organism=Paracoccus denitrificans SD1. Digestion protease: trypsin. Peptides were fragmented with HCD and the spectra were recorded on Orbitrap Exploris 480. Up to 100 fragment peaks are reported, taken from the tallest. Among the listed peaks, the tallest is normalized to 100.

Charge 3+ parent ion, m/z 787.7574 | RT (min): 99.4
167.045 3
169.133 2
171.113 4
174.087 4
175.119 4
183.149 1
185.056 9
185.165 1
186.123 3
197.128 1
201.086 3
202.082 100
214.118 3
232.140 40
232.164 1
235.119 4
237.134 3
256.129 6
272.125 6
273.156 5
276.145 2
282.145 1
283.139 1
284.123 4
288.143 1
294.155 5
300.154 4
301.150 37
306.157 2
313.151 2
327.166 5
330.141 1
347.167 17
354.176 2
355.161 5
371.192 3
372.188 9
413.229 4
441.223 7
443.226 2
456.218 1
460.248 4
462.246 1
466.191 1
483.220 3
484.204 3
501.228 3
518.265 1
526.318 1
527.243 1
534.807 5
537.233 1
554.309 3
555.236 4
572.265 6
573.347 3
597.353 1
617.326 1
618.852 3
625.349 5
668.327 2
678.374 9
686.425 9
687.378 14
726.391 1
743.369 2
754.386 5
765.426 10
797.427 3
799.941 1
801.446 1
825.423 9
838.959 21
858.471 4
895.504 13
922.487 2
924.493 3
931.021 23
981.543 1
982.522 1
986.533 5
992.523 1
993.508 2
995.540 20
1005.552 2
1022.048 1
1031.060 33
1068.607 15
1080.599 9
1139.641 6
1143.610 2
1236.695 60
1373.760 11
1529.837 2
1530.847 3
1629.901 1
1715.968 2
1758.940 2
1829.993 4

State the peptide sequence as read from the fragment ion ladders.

Neutral mass 2360.250 Da (precursor m/z 787.7574, 3+).

y ladder as read from the C-terminus, with water plus a proton (19.018) as the base:
y1 175.119: +156.101 = R
y2 232.140: +57.021 = G
y3 347.167: +115.027 = D
y4 460.248: +113.081 = L/I
y6 686.425: +226.177 = possibly L/I + L/I
y7 801.446: +115.021 = D
y8 858.471: +57.025 = G
y10 1068.607: +210.136 = maybe L/I + P; order not shown
y11 1139.641: +71.034 = A
y12 1236.695: +97.054 = P
y13 1373.760: +137.065 = H
y15 1529.837: +156.077 = maybe G + V; order not shown
Difference between MH+ and the last y ion: 831.42 = a stretch of undetermined residues

Starting from a proton (1.007), the b series reads from the N-terminus:
b2 202.082: +201.075 = maybe N + S; order not shown
b3 301.150: +99.068 = V
b4 372.188: +71.038 = A
b5 501.228: +129.040 = E
b6 572.265: +71.037 = A

b 572.265 plus y 1529.837 differs from the neutral mass plus two protons by 260.16 = maybe F + L/I; order not shown

Putting the steps together: [gap 201.075]VAEA[gap 260.16][gap 156.077]HPA[gap 210.136]GD[gap 226.177]LDGR. This is not a full sequence. Any L could be I.

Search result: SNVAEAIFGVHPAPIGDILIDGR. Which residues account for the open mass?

201.075 Da is SN, whose residues add up to 201.075.
260.16 Da is IF, whose residues add up to 260.152.
156.077 Da is GV, whose residues add up to 156.090.
210.136 Da is PI, whose residues add up to 210.137.
226.177 Da is IL, whose residues add up to 226.168.
The peptide's calculated mass is 2360.249 Da.

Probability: 0.99
Peak identities: 175.119 [y1], 232.140 [y2], 347.167 [y3], 174.087 [y3^2], 460.248 [y4], 686.425 [y6], 801.446 [y7], 858.471 [y8], 1068.607 [y10], 534.807 [y10^2], 1139.641 [y11], 1236.695 [y12], 618.852 [y12^2], 1373.760 [y13], 687.378 [y13^2], 1529.837 [y15], 765.426 [y15^2], 838.959 [y16^2], 895.504 [y17^2], 931.021 [y18^2], 995.540 [y19^2], 1031.060 [y20^2], 1080.599 [y21^2], 202.082 [b2], 301.150 [b3], 372.188 [b4], 501.228 [b5], 572.265 [b6], 330.141 [y3-NH3], 443.226 [y4-NH3], 678.374 [y13-H2O^2], 986.533 [y19-H2O^2], 1022.048 [y20-H2O^2], 185.056 [b2-NH3], 283.139 [b3-H2O], 284.123 [b3-NH3], 354.176 [b4-H2O], 355.161 [b4-NH3], 483.220 [b5-H2O], 484.204 [b5-NH3], 555.236 [b6-NH3], 668.327 [b7-NH3], 273.156 [a3], 171.113 [internal VA], 186.123 [internal NV-CO], 201.086 [internal AE], 214.118 [internal NV], 235.119 [internal HP], 237.134 [internal VH], 272.125 [internal AEA], 282.145 [internal VAE-H2O], 294.155 [internal GVH], 300.154 [internal VAE], 306.157 [internal HPA], 371.192 [internal VAEA], 441.223 [internal FGVH], 1530.847 [y15 iso1]